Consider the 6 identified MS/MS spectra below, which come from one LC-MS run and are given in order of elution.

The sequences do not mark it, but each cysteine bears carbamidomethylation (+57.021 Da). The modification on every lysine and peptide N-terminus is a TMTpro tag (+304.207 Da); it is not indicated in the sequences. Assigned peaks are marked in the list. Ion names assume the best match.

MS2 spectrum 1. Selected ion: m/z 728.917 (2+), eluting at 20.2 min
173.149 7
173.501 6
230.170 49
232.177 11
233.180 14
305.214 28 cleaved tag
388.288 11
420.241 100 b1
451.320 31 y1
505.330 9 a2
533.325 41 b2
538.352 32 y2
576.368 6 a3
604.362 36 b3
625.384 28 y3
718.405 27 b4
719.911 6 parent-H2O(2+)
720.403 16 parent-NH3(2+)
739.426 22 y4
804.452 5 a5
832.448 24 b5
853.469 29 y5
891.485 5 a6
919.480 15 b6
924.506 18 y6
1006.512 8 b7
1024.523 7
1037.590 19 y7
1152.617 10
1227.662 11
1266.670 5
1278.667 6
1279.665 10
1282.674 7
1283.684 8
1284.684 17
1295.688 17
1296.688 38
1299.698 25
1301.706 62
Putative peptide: DLANNSSK [firm]
Bonds covered: 7 of 7

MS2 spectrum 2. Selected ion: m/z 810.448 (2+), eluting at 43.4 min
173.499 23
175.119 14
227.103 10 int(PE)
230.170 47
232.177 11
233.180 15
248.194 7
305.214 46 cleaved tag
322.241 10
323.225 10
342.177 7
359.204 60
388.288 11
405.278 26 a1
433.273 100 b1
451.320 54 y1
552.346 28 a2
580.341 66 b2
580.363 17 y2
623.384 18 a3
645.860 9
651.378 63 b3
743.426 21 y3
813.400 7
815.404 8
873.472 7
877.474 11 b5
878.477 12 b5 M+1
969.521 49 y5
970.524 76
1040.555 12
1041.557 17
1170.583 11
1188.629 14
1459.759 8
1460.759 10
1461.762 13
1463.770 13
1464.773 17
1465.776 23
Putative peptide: QFAPEYEK [firm]
Bonds covered: 6 of 7

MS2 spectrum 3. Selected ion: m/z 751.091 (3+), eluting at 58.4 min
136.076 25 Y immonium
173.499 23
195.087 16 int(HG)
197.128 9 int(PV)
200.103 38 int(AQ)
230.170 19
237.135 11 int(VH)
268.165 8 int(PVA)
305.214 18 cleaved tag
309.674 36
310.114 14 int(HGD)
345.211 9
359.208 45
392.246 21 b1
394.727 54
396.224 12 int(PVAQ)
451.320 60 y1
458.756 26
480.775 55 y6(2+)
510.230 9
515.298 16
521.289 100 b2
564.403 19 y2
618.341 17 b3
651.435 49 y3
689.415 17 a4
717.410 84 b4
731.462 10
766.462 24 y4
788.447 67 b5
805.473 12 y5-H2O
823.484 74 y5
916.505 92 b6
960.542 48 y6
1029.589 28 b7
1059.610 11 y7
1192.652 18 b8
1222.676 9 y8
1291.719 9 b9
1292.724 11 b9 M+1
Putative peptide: SEPVAQIYVHGDSLK [firm]
Bonds covered: 14 of 14

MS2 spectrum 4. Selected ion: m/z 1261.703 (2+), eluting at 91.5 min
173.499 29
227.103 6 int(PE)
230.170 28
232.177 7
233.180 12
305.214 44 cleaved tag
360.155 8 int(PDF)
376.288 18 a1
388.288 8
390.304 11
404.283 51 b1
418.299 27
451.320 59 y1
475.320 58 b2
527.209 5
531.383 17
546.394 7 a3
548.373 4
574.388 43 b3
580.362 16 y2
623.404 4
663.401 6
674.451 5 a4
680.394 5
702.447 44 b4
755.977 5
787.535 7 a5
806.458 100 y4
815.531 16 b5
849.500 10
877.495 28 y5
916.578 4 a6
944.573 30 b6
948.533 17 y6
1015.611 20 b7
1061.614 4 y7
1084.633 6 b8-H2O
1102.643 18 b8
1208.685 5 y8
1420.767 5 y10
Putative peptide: VAVQLEASPDFLAAPEEK [firm]
Bonds covered: 15 of 17

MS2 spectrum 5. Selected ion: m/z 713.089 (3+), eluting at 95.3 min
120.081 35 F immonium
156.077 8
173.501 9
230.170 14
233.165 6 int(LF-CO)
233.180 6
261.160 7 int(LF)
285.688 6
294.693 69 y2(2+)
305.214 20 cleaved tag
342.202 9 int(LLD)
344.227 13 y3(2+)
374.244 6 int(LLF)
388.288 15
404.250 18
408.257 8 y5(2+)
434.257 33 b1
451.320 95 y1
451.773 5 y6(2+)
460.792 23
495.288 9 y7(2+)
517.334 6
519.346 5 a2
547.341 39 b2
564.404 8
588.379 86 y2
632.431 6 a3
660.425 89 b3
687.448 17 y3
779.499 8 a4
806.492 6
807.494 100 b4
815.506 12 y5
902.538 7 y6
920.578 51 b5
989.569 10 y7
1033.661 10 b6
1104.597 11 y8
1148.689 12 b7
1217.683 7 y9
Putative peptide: ELLFLLDSSGAVHK [firm]
Bonds covered: 12 of 13

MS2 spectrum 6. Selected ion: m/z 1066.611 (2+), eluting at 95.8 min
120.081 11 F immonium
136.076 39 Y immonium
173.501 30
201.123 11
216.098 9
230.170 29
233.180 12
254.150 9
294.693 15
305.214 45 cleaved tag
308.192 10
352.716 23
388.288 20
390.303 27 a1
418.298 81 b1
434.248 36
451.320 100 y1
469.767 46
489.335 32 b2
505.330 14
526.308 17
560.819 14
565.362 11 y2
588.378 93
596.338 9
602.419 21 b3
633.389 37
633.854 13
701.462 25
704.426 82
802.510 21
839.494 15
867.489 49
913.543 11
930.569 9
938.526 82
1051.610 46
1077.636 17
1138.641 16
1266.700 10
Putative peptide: IAILNFDEYALNK [good]
Bonds covered: 5 of 12

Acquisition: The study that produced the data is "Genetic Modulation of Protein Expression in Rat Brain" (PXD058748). In terms of species, the sample is from Rattus norvegicus. Recorded for this sample: material: whole brain. Digest: trypsin. These are HCD spectra acquired on Orbitrap Fusion.